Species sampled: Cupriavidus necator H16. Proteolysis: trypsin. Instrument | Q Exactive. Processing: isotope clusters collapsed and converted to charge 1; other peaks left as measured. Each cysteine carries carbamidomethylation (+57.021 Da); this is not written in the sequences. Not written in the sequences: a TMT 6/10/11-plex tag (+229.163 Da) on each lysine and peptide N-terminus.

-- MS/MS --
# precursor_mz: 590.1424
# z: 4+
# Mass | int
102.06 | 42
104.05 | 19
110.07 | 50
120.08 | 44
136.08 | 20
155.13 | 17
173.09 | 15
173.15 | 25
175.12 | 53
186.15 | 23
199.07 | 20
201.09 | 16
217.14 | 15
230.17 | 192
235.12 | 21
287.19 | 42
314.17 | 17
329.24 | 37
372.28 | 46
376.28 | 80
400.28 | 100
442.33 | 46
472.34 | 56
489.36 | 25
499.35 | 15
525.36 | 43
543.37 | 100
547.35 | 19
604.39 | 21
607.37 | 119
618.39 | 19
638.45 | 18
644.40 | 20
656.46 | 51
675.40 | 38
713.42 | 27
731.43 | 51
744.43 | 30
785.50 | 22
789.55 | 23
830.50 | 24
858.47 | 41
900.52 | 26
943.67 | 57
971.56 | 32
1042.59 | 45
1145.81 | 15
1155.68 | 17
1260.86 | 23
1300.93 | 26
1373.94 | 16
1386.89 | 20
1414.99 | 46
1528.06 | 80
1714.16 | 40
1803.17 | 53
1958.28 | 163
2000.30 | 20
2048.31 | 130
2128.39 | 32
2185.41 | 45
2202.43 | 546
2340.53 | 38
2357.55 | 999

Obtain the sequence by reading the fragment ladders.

The precursor appears at m/z 590.1424 with charge 4+; its neutral mass is 2356.540 Da.

For the y series, read from the C-terminus and start from water plus a proton (19.018):
y1 376.28: +357.26 = K(+229.16)
y? 943.67: +567.39 = a gap (residues unknown)
y? 1300.93: +357.26 = K(+229.16)
y? 1414.99: +114.06 = N
y? 1528.06: +113.07 = L/I
y? 1714.16: +186.10 = a gap (could be S + V, in either order)
y? 1958.28: +244.12 = a gap (could be F + P, or L/I + M, in either order)
Between the last y ion and the whole peptide (MH+): 399.27 = a gap (could be A + V, or G + L/I, after taking off the terminal +229.16, in either order)

b ladder, starting at 1.007 for a proton, read from the N-terminus:
b1 287.19: +286.18 = G with the terminal +229.16
b2 400.28: +113.09 = L/I
b4 644.40: +244.12 = a gap (could be F + P, or L/I + M, in either order)
b5 731.43: +87.03 = S
b6 830.50: +99.07 = V

That gives GL{244.12}SVLNK{567.39}K; these steps do not settle the rest. Leu and Ile weigh the same, so both are written L.

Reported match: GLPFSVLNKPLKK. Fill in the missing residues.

The gap of 244.12 is PF, calculated 244.121.
The gap of 567.39 is PLK[TMT6plex], calculated 567.395.
Peptide mass: 2356.538 Da (calculated).

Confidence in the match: confident, 98%
Matched peaks: y1 at 376.28; y4 at 943.67; y4^2+ at 472.34; y5 at 1300.93; y6 at 1414.99; y7 at 1528.06; y9 at 1714.16; y11 at 1958.28; b1 at 287.19; b2 at 400.28; b4 at 644.40; b5 at 731.43; b6 at 830.50; b5-18 at 713.42; a2 at 372.28; parent at 2357.55; F immonium at 120.08; tag ion at 230.17